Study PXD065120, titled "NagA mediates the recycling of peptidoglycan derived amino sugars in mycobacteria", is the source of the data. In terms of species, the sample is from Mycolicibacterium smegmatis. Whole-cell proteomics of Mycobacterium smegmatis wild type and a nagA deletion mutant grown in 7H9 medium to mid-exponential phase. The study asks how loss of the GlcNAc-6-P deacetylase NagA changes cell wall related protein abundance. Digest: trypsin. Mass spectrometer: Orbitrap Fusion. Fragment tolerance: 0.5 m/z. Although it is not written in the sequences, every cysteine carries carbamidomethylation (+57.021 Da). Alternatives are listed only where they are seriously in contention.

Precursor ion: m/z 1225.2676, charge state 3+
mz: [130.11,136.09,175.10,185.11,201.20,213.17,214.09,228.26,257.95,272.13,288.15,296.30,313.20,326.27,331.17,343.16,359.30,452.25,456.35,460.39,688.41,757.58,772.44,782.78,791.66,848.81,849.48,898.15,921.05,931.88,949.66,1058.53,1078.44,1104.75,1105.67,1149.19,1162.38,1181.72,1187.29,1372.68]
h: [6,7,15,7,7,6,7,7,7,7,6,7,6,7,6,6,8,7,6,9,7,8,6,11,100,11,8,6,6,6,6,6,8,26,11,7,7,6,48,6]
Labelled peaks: 136.09 [Imm-Y], 175.10 [y1], 288.15 [y4(2+)], 313.20 [y2-18], 331.17 [y2], 460.39 [y3], 688.41 [b6], 757.58 [y6-18], 782.78 [y15-18(2+)], 791.66 [y15(2+)], 848.81 [y16(2+)], 1058.53 [b10], 1187.29 [y33(3+)], 1372.68 [y26(2+)]
Possible sequences:
1. DFRPGDLEGAWYVIAATDDPVVNAAIAAEADERR [0.90]
Chemical formula: C161H245N45O54
Calculated mass: 3672.7809 Da
Backbone bonds with an ion: 10 of 33
Taxon: Mycolicibacterium smegmatis
Residues whose order the peaks leave open: F2-D6, L7-E8, G9-A10, W11-D18, P20-A30